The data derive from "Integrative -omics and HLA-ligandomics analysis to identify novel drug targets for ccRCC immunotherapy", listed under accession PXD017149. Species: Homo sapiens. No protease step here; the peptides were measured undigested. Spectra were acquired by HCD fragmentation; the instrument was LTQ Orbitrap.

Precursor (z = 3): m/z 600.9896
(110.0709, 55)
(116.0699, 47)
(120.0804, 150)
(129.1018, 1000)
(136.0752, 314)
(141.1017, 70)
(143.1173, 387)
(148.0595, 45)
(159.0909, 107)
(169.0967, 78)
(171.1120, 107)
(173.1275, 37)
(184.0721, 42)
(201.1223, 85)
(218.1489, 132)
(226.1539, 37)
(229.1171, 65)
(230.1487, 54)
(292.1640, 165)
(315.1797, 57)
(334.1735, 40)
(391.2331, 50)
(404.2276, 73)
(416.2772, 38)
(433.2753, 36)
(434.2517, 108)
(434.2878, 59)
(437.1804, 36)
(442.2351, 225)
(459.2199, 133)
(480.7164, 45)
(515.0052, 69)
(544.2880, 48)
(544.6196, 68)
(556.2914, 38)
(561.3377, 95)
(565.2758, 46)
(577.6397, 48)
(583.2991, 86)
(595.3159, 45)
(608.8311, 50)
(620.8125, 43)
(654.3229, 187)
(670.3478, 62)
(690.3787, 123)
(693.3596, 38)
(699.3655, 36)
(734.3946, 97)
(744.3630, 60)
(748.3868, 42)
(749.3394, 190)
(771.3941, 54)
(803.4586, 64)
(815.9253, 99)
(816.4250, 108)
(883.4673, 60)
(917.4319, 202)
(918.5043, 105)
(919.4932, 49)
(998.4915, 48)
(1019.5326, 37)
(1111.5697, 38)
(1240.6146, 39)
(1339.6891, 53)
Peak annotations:
- y2 +KA, 218.1489
- y3 +W, 404.2276
- y5 +SY, 654.3229
- y7 +TK, 883.4673
- y7++, 442.2351
- y8 +D, 998.4915
- y9 +I, 1111.5697
- y9++, 556.2914
- y10 +E, 1240.6146
- y10++, 620.8125
- y11 +V, 1339.6891
- y11++, 670.3478
- y12++ +K, 734.3946
- y13++ +Y, 815.9253
- y13+++, 544.2880
- b2 +GI, 171.1120
- b3 +Y, 334.1735
- b5 +KV, 561.3377
- b6 +E, 690.3787
- b7 +I, 803.4586
- b9 +DT, 1019.5326
- b12++ +KSY, 699.3655
- y2-NH3, 201.1223
- b11-H2O++, 608.8311
- a2, 143.1173
- precursor-NH3+++, 595.3159
- int VE, 229.1171
- int TK, 230.1487
- int YK, 292.1640
- int WK, 315.1797
- int YKV, 391.2331
- int SYW, 437.1804
- int KSYW, 565.2758
- Imm-Y, 136.0752
- Imm-W, 159.0909
- y13+++ 13C, 544.6196
- y13++ 13C, 816.4250
Putative peptide: GIYKVEIDTKSYWKA
Probability correct: 0.99
Modified residues: none
Formula: C85H129N19O24
Matched intensity: 54%
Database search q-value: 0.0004
Protein: Transthyretin (TTR, P02766)
Residues: 87-101
Taxon: Homo sapiens
Precursor neutral mass: 1799.947 Da
Order taken from the database: G1-I2, S11-Y12, K14-A15